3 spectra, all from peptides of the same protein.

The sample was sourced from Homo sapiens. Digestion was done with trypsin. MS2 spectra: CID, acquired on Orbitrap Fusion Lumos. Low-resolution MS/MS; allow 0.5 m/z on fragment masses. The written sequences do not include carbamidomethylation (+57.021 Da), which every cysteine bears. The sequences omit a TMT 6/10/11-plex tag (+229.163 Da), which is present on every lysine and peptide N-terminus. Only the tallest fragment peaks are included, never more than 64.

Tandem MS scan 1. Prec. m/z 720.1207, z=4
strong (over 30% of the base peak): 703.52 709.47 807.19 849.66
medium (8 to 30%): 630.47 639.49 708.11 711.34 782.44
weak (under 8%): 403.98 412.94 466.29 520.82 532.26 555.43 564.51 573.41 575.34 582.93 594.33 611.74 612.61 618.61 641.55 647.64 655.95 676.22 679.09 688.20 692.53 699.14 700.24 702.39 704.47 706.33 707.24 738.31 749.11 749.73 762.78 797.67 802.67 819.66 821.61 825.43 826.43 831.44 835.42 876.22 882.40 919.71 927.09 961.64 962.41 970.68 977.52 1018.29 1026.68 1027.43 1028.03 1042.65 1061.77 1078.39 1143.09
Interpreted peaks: y5 575.34; b4-NH3 706.33; b4-NH3 13C 707.24; b17-H2O^3 708.11; y6 738.31; y14^2 819.66; y7 825.43; y7 13C 826.43; y16^2 919.71; b14^2 927.09; b15^2 970.68
Peptide candidates:
1. HVQETTDSILSHFQSLSYSLAER, 99%

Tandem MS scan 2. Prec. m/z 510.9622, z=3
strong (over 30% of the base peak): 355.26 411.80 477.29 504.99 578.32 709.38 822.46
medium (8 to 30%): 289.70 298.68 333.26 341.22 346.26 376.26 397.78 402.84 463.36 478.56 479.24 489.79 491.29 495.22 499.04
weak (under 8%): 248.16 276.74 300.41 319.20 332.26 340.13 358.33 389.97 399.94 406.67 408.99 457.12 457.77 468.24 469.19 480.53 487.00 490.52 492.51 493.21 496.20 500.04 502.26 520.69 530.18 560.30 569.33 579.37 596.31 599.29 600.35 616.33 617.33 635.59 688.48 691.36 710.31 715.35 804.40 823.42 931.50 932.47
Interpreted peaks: y3^2 or b3-H2O^2 289.70; b3^2 298.68; b4-H2O^2 or y4-H2O^2 346.26; y4^2 or b4^2 355.26; y1 376.26; b5-H2O^2 or y5-H2O^2 402.84; y5^2 or b5^2 411.80; b6^2 or b2-H2O 477.29; y2 491.29; b2 495.22; prec-H2O^3 504.99; y3-H2O 560.30; y3 578.32; b3 596.31; y4 or b4 709.38; y5 or b5 822.46
Peptide candidates:
1. QHTILMSDK, 99%

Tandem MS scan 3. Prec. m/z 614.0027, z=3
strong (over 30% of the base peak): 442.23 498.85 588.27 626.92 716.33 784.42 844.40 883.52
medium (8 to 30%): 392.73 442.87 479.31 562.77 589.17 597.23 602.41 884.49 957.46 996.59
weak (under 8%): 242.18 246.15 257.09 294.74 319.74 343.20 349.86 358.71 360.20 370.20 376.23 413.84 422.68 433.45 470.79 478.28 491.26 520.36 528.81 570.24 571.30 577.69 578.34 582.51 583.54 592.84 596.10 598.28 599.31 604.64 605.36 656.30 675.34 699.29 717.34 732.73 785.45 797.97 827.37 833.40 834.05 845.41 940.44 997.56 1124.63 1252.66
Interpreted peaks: y2 246.15; y5^2 294.74; y6^2 358.71; y3 360.20; b5^2 392.73; y7^2 422.68; b6^2 442.23; y8^2 479.31; y4 491.26; b7^2 498.85; y9^2 528.81; b8^2 562.77; y5-H2O 570.24; y5 588.27; y5 13C 589.17; y10^2 592.84; b9^2 626.92; b4 656.30; b10^2 675.34; y6-NH3 699.29; y6 716.33; y6 13C 717.34; b5 784.42; b5 13C 785.45; b12^2 797.97; y7-NH3 827.37; b13^2 833.40; y7 844.40; y7 13C 845.41; b6 883.52; b6 13C 884.49; y8-NH3 940.44; y8 957.46; b7 996.59; b7 13C 997.56; b8 1124.63; b9 1252.66
Peptide candidates:
1. LPSEQVLQQPMNAR, 99%

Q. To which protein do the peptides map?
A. Microtubule-actin cross-linking factor 1, isoforms 1/2/3/4/5 (MACF1, Q9UPN3).